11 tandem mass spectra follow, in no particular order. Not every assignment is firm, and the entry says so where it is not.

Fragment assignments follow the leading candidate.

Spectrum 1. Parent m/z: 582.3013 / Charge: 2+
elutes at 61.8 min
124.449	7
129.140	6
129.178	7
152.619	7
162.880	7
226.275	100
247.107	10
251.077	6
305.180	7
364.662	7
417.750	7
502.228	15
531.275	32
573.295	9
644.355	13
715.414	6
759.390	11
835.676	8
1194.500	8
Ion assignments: y3+ (305.180), b4-H2O+ (502.228), y5+ (531.275), p-H2O++ (573.295), y6+ (644.355), y7+ (759.390)
Assignment: QYLDIPESAK, probable, 90%
Modifications: none | Chemical formula: C52H82N12O18 | Protein match: eIF-4F 25 kDa subunit (CHLRE_03g199900v5, A8IXR5) | Protein positions: 172-181

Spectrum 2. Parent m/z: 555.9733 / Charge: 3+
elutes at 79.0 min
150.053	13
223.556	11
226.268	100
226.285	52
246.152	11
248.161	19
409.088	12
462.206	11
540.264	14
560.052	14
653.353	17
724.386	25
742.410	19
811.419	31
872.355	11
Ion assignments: y2+ (248.161), y4+ (540.264), y5+ (653.353), y6+ (724.386), b8+ (742.410), y7+ (811.419)
Assignment: LKLDGSGALSALYETK, probable, 90%
Modifications: none | Chemical formula: C74H124N18O25 | Protein match: Uncharacterized protein (CHLRE_05g241950v5, A8I528) | Protein positions: 230-245

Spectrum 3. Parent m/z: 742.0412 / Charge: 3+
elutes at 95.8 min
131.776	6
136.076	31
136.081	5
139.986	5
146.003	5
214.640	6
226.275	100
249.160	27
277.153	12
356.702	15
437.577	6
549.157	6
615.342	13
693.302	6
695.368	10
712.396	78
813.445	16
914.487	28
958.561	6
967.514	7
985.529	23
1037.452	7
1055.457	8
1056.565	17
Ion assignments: imm Y (136.076), a2+ (249.160), b2+ (277.153), y6++ (356.702), y5+ (615.342), b6+ (693.302), y6-NH3+ (695.368), y6+ (712.396), y7+ (813.445), y8+ (914.487), y9-H2O+ (967.514), y9+ (985.529), b9-H2O+ (1037.452), b9+ (1055.457), y10+ (1056.565)
Assignment: LYTEADFSQLAATTPPEITR, probable, 90%
Modifications: none | Chemical formula: C99H154N24O34 | Protein match: RNA helicase (CHLRE_07g329150v5, A0A2K3DJQ8) | Protein positions: 467-486

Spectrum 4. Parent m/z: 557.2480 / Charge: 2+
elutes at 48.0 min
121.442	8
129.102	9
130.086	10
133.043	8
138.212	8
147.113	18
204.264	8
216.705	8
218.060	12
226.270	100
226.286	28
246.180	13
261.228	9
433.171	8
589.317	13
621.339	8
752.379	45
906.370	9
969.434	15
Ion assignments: y1-H2O+ (129.102), y1-NH3+ (130.086), imm C(cam) (133.043), y1+ (147.113), y2+ (246.180), y5+ (589.317), y6+ (752.379), y8+ (969.434)
Assignment: GSGC(+57.02)YDDLVK, secure, 99%
Modifications: carbamidomethylation on C4 | Chemical formula: C46H72N12O18S | Protein match: Clathrin heavy chain (CHLRE_02g101400v5, A0A2K3E2B8) | Protein positions: 1157-1166

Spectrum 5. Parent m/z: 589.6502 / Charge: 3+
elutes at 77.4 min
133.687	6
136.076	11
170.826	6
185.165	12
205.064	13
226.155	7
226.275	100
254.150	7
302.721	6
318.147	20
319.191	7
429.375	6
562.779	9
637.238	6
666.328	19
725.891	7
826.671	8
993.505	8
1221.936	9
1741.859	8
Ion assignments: b2+ (205.064), b3-CH4SO+ (254.150), b3+ (318.147), y10++ (562.779), y6+ (666.328), y9+ (993.505)
Assignment: M(+15.99)GIIVLMDIVHSHASK, probable, 90%
Modifications: oxidation on M1 | Chemical formula: C77H131N21O22S2 | Protein match: 1,4-alpha-glucan branching enzyme (CHLRE_10g444700v5, A0A2K3DAR1) | Protein positions: 405-420

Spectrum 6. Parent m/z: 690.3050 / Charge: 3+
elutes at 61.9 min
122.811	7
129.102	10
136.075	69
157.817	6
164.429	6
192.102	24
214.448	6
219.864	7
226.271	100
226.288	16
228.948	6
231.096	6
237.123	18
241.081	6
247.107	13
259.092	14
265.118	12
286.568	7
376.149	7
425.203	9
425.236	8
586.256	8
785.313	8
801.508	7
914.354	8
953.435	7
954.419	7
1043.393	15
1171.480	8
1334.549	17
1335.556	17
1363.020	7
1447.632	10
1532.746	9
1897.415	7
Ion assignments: y1-H2O+ (129.102), imm Y (136.075), internal TE (231.096), a2+ (237.123), internal EE-H2O (241.081), b2-H2O+ (247.107), internal EE (259.092), b2+ (265.118), b3-H2O+ (376.149), y3+ (425.203), y9++ (586.256), y6+ (785.313), y7+ (914.354), y15++ (953.435), y8+ (1043.393), y9+ (1171.480), y10+ (1334.549), y10+ M+1 (1335.556), y11+ (1447.632)
Assignment: YTEEVIYKEENMDYDK, secure, 99%
Modifications: none | Chemical formula: C91H133N19O34S

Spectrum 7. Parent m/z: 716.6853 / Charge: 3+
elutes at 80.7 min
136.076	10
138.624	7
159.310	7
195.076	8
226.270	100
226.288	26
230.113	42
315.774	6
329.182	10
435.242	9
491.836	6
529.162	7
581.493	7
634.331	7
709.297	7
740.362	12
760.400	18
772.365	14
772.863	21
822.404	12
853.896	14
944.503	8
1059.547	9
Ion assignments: imm Y (136.076), b2+ (230.113), b3+ (329.182), y3+ (435.242), y13-CH4SO++ (740.362), y6+ (760.400), y13++ (772.365), y13++ M+1 (772.863), y14++ (853.896), y9-CH4SO+ (1059.547)
Assignment: TQVLYPEGHDTFPIDM(+15.99)LR, probable, 90%
Modifications: oxidation on M16 | Chemical formula: C96H146N24O30S | Protein match: Glucose-6-phosphate isomerase (CHLRE_03g175400v5, A8IE23) | Protein positions: 626-643

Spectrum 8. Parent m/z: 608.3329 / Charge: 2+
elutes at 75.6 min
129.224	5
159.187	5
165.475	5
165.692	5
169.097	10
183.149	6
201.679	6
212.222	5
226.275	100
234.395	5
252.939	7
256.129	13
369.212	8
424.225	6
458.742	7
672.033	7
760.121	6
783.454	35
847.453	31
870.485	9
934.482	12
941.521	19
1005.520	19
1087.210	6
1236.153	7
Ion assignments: a2+ (183.149), internal PAS (256.129), b4+ (369.212), y7++ (424.225), y8-H2O++ (458.742), y7-CH4SO+ (783.454), y7+ (847.453), y8-CH4SO+ (870.485), y8+ (934.482), y9-CH4SO+ (941.521), y9+ (1005.520)
Assignment: LPASPM(+15.99)AIMLR, uncertain, 45%; alternatively LPASPMAIM(+15.99)LR, uncertain, 40%

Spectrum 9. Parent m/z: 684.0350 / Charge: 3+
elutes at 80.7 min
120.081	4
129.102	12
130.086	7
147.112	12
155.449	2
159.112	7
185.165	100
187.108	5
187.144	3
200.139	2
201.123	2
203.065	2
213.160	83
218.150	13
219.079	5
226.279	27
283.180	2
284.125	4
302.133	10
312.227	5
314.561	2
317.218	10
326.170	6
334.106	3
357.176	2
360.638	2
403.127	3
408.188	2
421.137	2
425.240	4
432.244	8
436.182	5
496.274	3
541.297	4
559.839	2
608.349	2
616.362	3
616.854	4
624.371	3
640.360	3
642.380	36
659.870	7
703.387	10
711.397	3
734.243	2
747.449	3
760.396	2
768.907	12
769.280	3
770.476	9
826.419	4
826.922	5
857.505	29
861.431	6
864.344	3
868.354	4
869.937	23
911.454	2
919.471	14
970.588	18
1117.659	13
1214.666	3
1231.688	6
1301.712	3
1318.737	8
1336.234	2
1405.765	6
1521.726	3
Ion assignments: imm F (120.081), y1-H2O+ (129.102), y1-NH3+ (130.086), y1+ (147.112), y3++ (159.112), a2+ (185.165), internal VS (187.108), y2-H2O+ (200.139), y2-NH3+ (201.123), internal SD (203.065), b2+ (213.160), y2+ (218.150), internal MS (219.079), internal VSD-H2O (284.125), internal VSD (302.133), b3+ (312.227), y3+ (317.218), internal PID (326.170), internal SDM (334.106), internal SDMS (421.137), internal PIDV (425.240), y4+ (432.244), internal SSNF (436.182), b5-H2O+ (496.274), y6-H2O+ (624.371), y6+ (642.380), y12++ (659.870), y13++ (703.387), y14-NH3++ (760.396), y14++ (768.907), y7+ (770.476), y15++ (826.419), y15++ M+1 (826.922), y8+ (857.505), y16++ (869.937), y17++ (919.471), y9+ (970.588), y10+ (1117.659), y11-NH3+ (1214.666), y12-NH3+ (1301.712), y12+ (1318.737), y13+ (1405.765)
Assignment: VLVSDMSSNFISKPIDVAK, secure, 99%
Modifications: none | Chemical formula: C91H152N22O29S | Protein match: Phosphoserine aminotransferase (CHLRE_07g331550v5, A8IH03) | Protein positions: 210-228

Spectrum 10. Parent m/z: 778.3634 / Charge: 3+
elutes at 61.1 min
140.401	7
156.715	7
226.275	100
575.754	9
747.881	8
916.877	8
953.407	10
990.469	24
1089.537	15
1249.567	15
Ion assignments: b9-H2O+ (953.407), y9+ (990.469), y10+ (1089.537), y11+ (1249.567)
Assignment: GFHGDLNETIC(+57.02)VGEVDEEGKK, uncertain, 60%

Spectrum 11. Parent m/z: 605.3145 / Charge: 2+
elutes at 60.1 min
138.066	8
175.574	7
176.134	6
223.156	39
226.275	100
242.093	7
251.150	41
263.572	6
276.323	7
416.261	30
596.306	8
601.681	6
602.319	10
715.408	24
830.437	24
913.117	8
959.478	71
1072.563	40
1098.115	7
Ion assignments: a2+ (223.156), b2+ (251.150), y4+ (416.261), p-H2O++ (596.306), y6+ (602.319), y7+ (715.408), y8+ (830.437), y9+ (959.478), y10+ (1072.563)
Assignment: HLEDLADLGAR, secure, 99%
Modifications: none | Chemical formula: C51H84N16O18 | Protein match: Signal recognition particle subunit SRP68 (CHLRE_06g267100v5, A0A2K3DN40) | Protein positions: 438-448

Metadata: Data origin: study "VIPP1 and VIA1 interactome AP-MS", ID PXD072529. The study covers Synechocystis sp. PCC 6803 and Chlamydomonas reinhardtii. Digitonin lysis, anti-VIPP1 (Protein A Dynabeads) or anti-FLAG M2 immunoprecipitation, SDS-PAGE, in-gel reduction, alkylation and trypsin digestion; nano-LC C18 with Orbitrap Exploris 480 FAIMS DDA or Orbitrap Astral DIA. Experimental condition: extract: co-immunoprecipitation eluate, in-gel trypsin digest. The sample was digested using trypsin. Note that fragmentation was by HCD.